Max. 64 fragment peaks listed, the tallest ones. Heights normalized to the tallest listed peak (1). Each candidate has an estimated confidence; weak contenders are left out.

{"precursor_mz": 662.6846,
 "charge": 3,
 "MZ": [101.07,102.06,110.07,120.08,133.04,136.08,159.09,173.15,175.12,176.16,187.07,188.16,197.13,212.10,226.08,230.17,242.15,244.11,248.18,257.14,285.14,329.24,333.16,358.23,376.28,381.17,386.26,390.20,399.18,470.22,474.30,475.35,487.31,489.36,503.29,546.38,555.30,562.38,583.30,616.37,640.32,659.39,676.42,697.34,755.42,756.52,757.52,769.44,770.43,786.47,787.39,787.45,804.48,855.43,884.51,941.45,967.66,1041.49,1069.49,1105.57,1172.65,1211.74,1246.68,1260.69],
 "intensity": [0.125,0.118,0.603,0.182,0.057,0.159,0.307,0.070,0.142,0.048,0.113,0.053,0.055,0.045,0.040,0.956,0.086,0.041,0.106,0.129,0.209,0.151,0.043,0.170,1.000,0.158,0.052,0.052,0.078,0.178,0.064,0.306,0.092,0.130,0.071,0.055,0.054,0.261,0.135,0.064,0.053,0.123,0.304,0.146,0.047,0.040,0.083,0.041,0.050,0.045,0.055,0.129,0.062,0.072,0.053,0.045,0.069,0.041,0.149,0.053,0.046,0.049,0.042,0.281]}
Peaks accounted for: 376.28 -> y1 +K(tmt); 475.35 -> y2 +V; 562.38 -> y3 +S; 676.42 -> y4 +N; 804.48 -> y5 +Q; 285.14 -> b2 +HF; 399.18 -> b3 +N; 470.22 -> b4 +A; 583.30 -> b5 +L; 640.32 -> b6 +G; 697.34 -> b7 +G; 1069.49 -> b10 +WGE; 659.39 -> y4-NH3; 786.47 -> y5-H2O; 787.45 -> y5-NH3; 381.17 -> b3-H2O; 257.14 -> a2; 555.30 -> a5; 1041.49 -> a10; 187.07 -> internal-GE; 242.15 -> internal-LQ; 244.11 -> internal-GW; 333.16 -> internal-FNA; 101.07 -> imm. Q; 102.06 -> imm. E; 110.07 -> imm. H; 120.08 -> imm. F; 159.09 -> imm. W; 230.17 -> tag ion
First choice: HFNALGGWGELQNSVK(tmt)
Posterior probability: 0.99
Calculated monoisotopic mass: 1985.0322 Da; Precursor mass error: -0.1 ppm; Explained intensity: 69%; Backbone bonds with an ion: 12 of 15; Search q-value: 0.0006; Source protein: Leukotriene A-4 hydrolase (LTA4H, P09960); Residues: 340-355; Organism: Homo sapiens; Precursor neutral mass: 1985.032 Da; Residues whose order the peaks leave open: H1-F2, W8-E10

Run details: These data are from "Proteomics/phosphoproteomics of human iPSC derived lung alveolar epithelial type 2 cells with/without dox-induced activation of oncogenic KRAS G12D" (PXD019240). Organism: Homo sapiens. Sample details: strain: iPSC line with NKX2-1 GFP and SFTPC tdTomato reporters; material: iPSC-derived alveolar epithelial type 2 cells; genotype: doxycycline-inducible KRAS G12D in AAVS1; extract: whole proteome; tmt mix: doxycycline vs vehicle. Enzymatic digestion was performed using trypsin. The mass spectrometer used for acquisition was Q Exactive HF-X. Fragments with a clear isotope pattern were recalculated as singly charged ions.